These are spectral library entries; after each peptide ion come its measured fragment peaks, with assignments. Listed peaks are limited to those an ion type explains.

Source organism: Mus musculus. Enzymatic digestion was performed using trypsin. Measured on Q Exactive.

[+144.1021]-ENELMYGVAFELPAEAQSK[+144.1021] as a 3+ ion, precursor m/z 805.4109
981.447 999 [b7]
874.475 931 [y7]
630.321 855 [b4]
120.081 827 [imm F]
761.362 756 [b5]
291.215 652 [y1]
136.076 507 [imm Y]
517.237 506 [b3]
378.246 428 [y2]
145.109 360 [whole tag]
577.342 306 [y4]
924.426 258 [b6]
1080.515 221 [b8]
169.097 205 [internal-PA]
298.139 199 [internal-PAE]
246.156 177 [a1]
777.426 171 [y6]
191.118 166 [internal-AF-CO]
506.306 165 [y3]
706.385 154 [y5]
1151.549 153 [b9]
277.118 149 [internal-FE]
274.152 140 [b1]
489.280 123 [y3-NH3]
987.558 122 [y8]
437.740 117 [y7++]
141.102 111 [internal-PA-CO]
219.113 108 [internal-AF]
733.369 102 [a5]
369.176 90 [internal-PAEA]
488.297 86 [y3-H2O]
489.243 80 [a3]
Confidence: high

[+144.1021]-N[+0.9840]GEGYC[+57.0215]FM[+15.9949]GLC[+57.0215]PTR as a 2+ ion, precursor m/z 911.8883
175.119 999 [y1]
145.109 945 [whole tag]
356.192 769 [y3-NH3]
1499.638 730 [y13-CH4SO]
503.224 723 [b4]
638.290 716 [a5]
260.137 662 [b1]
446.201 613 [b3]
373.218 583 [y3]
1093.489 554 [y9-CH4SO]
418.204 550 [a3]
933.460 546 [y8-CH4SO]
666.289 545 [b5]
879.890 494 [prec-CH4SO++]
703.356 466 [y6]
786.392 430 [y7-CH4SO]
317.157 382 [b2]
136.076 372 [imm Y]
826.320 366 [b6]
945.393 355 [a7]
516.222 332 [y4-NH3]
533.250 315 [y4]
973.387 283 [b7]
1256.562 195 [y10-CH4SO]
Confidence: high

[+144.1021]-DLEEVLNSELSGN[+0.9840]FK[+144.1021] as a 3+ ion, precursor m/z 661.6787
438.283 999 [y2]
730.375 894 [b5]
631.305 752 [b4]
291.215 694 [y1]
120.081 343 [imm F]
697.365 262 [y5]
610.333 255 [y4]
843.458 203 [b6]
810.449 152 [y6]
502.265 151 [b3]
145.108 141 [whole tag]
373.224 116 [b2]
957.503 115 [b7]
553.313 112 [y3]
102.055 103 [imm E]
217.082 101 [internal-SE]
201.123 94 [internal-LS]
202.082 94 [internal-NS]
702.382 84 [a5]
228.134 83 [internal-LN]
199.071 82 [internal-SE-H2O]
297.155 76 [y4-NH3++]
183.113 58 [internal-LS-H2O]
184.072 55 [internal-NS-H2O]
Confidence: high

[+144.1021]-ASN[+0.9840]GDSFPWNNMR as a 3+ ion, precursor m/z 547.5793
120.081 999 [imm F]
817.377 933 [y6]
720.325 629 [y5]
175.119 563 [y1]
590.255 422 [b5]
418.205 396 [b3]
534.245 355 [y4]
659.276 354 [b6-H2O]
677.286 334 [b6]
145.109 198 [whole tag]
409.192 170 [y6++]
256.144 149 [internal-PW-CO]
159.092 143 [imm W]
158.092 132 [y1-NH3]
303.178 92 [b2]
284.139 84 [internal-PW]
216.145 76 [b1]
800.351 72 [y6-NH3]
475.229 72 [b4]
649.289 69 [a6]
517.219 67 [y4-NH3]
420.203 62 [y3]
806.340 62 [b7-H2O]
Confidence: high

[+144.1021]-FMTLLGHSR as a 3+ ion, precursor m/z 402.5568
506.255 999 [b3-H2O]
456.231 954 [y4]
175.119 641 [y1]
195.088 550 [internal-GH]
292.178 404 [b1]
110.071 388 [imm H]
262.151 382 [y2]
569.315 369 [y5]
524.266 312 [b3]
423.218 286 [b2]
145.108 234 [whole tag]
200.109 220 [y3++]
399.210 166 [y3]
167.093 164 [internal-GH-CO]
439.204 136 [y4-NH3]
264.183 116 [a1]
158.092 114 [y1-NH3]
496.271 103 [a3]
282.120 93 [internal-GHS]
228.619 90 [y4++]
308.172 89 [internal-LGH]
382.183 89 [y3-NH3]
245.124 78 [y2-NH3]
225.098 76 [internal-HS]
438.220 71 [y4-H2O]
619.339 65 [b4-H2O]
264.109 57 [internal-GHS-H2O]
191.103 57 [y3-H2O++]
120.081 56 [imm F]
682.400 44 [y6]
637.350 43 [b4]
244.141 43 [y2-H2O]
609.355 42 [a4]
395.227 42 [a2]
552.288 41 [y5-NH3]
112.087 38 [imm R-NH3]
783.447 36 [y7]
Confidence: high

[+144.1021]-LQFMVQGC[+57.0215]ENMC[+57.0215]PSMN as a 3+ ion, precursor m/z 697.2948
533.321 999 [b3]
664.362 899 [b4]
133.061 555 [y1]
763.430 514 [b5]
145.109 401 [whole tag]
386.252 324 [b2]
120.081 261 [imm F]
104.053 257 [imm M]
133.043 238 [imm C(cam)]
636.368 202 [a4]
505.325 200 [a3]
891.491 181 [b6]
185.092 171 [internal-PS]
448.187 170 [y4]
264.101 167 [y2]
167.082 144 [internal-PS-H2O]
157.097 114 [internal-PS-CO]
258.194 112 [b1]
327.112 104 [internal-C[+57.0215]PS-H2O]
345.123 100 [internal-C[+57.0215]PS]
101.071 85 [imm Q]
218.059 84 [internal-GC[+57.0215]]
431.160 81 [y4-NH3]
244.093 76 [internal-EN]
258.090 69 [internal-C[+57.0215]P]
290.080 62 [internal-C[+57.0215]E]
Confidence: high